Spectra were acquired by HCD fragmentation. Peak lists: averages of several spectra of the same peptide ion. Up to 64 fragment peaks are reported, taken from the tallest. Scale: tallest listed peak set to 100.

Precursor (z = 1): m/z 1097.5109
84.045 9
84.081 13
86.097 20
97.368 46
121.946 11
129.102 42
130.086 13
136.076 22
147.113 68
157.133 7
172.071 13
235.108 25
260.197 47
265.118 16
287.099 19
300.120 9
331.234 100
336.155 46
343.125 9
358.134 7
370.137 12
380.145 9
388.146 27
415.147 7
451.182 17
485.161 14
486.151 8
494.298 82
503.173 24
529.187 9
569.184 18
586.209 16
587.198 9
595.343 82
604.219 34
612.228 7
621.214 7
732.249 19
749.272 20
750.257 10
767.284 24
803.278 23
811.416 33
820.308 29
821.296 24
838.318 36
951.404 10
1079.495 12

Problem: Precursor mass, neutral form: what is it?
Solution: It is 1096.504 Da, since (m/z − 1.00728) × 1 gives that value.

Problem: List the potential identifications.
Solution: GNDTDTYALK
Confidence: almost certain
Close rivals: none

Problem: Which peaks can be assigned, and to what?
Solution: y_3 = 331.23, y_4 = 494.30, y_5 = 595.34, y_1 = 147.11, y_2 = 260.20, internal TYA = 336.16, y_1-18 = 129.10, b_8 = 838.32, b_6 = 604.22, y_7 = 811.42, b_8-18 = 820.31, b_4 = 388.15, internal YA = 235.11, b_7 = 767.28, b_5 = 503.17, b_8-17 = 821.30, Imm-Y = 136.08, Imm-L/I = 86.10, b_7-18 = 749.27, b_3 = 287.10, internal DTYA = 451.18, internal TY = 265.12, b_6-18 = 586.21, b_5-18 = 485.16, Imm-K-17 = 84.08, b_2 = 172.07, prec-18 = 1079.50, b_9 = 951.40, b_7-17 = 750.26, b_6-17 = 587.20, internal DTY = 380.15, b_5-17 = 486.15